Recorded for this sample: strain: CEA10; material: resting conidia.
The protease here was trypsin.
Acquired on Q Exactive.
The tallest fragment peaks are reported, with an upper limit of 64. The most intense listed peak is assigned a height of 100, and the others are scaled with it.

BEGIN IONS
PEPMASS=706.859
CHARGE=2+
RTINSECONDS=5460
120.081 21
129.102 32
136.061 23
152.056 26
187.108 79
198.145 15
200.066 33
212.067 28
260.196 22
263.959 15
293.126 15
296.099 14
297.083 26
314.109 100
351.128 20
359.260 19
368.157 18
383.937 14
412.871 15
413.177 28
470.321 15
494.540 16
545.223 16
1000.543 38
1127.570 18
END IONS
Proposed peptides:
1) [Formyl]-GNNVANGVANDVLK [35%]
Observed mass: 1411.703 Da
What each peak is: y2 260.196, y10 1000.543, b2 200.066, b3 314.109, b4 413.177, y1-H2O 129.102, b3-H2O 296.099, b3-NH3 297.083